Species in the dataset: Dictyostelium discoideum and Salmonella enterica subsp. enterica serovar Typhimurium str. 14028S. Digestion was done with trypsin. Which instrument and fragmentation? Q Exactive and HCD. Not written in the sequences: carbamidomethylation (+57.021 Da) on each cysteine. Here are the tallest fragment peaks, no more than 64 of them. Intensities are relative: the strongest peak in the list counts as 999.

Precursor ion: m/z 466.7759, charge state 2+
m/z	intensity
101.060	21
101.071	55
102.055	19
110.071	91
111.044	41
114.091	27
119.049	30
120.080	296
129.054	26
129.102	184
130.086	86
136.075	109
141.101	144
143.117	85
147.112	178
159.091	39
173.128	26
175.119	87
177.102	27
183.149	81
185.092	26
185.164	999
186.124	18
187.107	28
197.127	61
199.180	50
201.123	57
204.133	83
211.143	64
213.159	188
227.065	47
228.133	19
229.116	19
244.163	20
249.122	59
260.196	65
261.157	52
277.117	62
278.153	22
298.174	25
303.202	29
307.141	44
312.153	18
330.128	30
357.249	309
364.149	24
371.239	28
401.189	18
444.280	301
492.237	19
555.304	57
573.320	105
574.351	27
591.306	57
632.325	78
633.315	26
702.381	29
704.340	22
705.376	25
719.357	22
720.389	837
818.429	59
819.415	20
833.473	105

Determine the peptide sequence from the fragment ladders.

From precursor m/z 466.7759 and charge 2+, the neutral mass comes to 931.537 Da.

y ladder from the C-terminus, baseline water + proton = 19.018:
y1 147.112: +128.094 = K
y2 260.196: +113.084 = L/I
y3 357.249: +97.053 = P
y4 444.280: +87.031 = S
y5 573.320: +129.040 = E
y6 720.389: +147.069 = F
y7 833.473: +113.084 = L/I
From the final y ion to the whole peptide (MH+): 99.07 = V

The peptide that matches is VIFESPIK, with a calculated mass of 931.538 Da. The masses do not tell L from I, so that choice is not read from the ladders.

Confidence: secure, 99%
Annotation: 147.112 = y1, 260.196 = y2, 357.249 = y3, 444.280 = y4, 573.320 = y5, 720.389 = y6, 833.473 = y7, 213.159 = b2, 129.102 = y1-H2O, 130.086 = y1-NH3, 702.381 = y6-H2O, 185.164 = a2, 183.149 = PI-CO internal, 185.092 = SP internal, 211.143 = PI internal, 249.122 = FE-CO internal, 261.157 = IF internal, 277.117 = FE internal, 298.174 = SPI internal, 364.149 = FES internal, 102.055 = immonium E, 120.080 = immonium F